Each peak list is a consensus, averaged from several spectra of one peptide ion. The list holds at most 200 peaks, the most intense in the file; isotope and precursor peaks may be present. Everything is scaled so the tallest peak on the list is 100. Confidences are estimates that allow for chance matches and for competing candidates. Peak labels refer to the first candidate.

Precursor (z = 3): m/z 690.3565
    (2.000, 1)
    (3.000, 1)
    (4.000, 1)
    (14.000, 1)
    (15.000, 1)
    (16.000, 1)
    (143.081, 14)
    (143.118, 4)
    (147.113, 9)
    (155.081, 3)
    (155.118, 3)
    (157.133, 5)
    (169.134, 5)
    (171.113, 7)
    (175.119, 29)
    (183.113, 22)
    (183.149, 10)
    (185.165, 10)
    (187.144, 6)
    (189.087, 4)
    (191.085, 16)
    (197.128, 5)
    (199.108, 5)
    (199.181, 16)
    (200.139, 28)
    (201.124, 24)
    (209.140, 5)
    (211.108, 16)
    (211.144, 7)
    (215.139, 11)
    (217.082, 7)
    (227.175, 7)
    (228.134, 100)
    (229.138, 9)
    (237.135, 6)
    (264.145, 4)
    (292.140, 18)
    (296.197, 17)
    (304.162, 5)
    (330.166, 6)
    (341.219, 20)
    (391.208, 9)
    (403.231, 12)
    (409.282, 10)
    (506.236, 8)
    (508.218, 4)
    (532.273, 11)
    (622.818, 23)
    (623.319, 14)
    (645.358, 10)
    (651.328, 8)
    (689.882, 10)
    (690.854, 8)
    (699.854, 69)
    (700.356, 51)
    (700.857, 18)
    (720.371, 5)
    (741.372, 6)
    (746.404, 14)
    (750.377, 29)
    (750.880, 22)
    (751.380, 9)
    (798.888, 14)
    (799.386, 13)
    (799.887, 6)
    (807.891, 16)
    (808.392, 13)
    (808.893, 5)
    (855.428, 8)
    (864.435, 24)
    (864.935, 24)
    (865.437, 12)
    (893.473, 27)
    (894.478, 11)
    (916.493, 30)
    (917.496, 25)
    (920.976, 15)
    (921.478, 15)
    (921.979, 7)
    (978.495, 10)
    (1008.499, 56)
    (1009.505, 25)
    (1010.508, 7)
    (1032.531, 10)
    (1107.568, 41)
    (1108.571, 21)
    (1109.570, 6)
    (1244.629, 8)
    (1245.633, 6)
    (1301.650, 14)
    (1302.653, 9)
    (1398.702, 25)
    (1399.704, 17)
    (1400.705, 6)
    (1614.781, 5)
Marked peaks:
175.119	y1
304.162	y2
403.231	y3
532.273	y4
645.358	y5
746.404	y6
893.473	y7
1008.499	y8
1107.568	y9
1244.629	y10
622.818	y10^2
1301.650	y11
651.328	y11^2
1398.702	y12
699.854	y12^2
750.377	y13^2
1614.781	y14
807.891	y14^2
864.435	y15^2
920.976	y16^2
978.495	y17^2
741.372	y13-18^2
798.888	y14-18^2
855.428	y15-18^2
211.108	b2-18
201.124	a2
155.081	internal-PG
171.113	internal-TP-28
187.144	internal-TI-28
189.087	internal-DT-28
197.128	internal-TI-18
199.108	internal-TP
199.181	internal-II-28
209.140	internal-HV-28
215.139	internal-TI
217.082	internal-DT
227.175	internal-II
237.135	internal-HV
292.140	internal-PGH
330.166	internal-IDT
391.208	internal-PGHV
506.236	internal-PGHVD
623.319	y10^2 M+1
700.356	y12^2 M+1
700.857	y12^2 M+2
750.880	y13^2 M+1
751.380	y13^2 M+2
799.386	y14-18^2 M+1
799.887	y14-18^2 M+2
808.392	y14^2 M+1
808.893	y14^2 M+2
864.935	y15^2 M+1
865.437	y15^2 M+2
894.478	y7 M+1
921.478	y16^2 M+1
921.979	y16^2 M+2
1009.505	y8 M+1
1010.508	y8 M+2
1108.571	y9 M+1
1109.570	y9 M+2
1245.633	y10 M+1
1302.653	y11 M+1
1399.704	y12 M+1
1400.705	y12 M+2
Possible peptides:
- IN[+0.9840]IIDTPGHVDFTIEVER | 0.99
Modified residues: deamidation on N2; Formula: C92H145N23O31; Matched intensity: 71%; Bond coverage: 17 of 17; Protein: Elongation factor G (fusA, P0A6M8); Residues: 84-101; Residues the ladder does not order: none

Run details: Taxon: Escherichia coli. Fragmentation by HCD.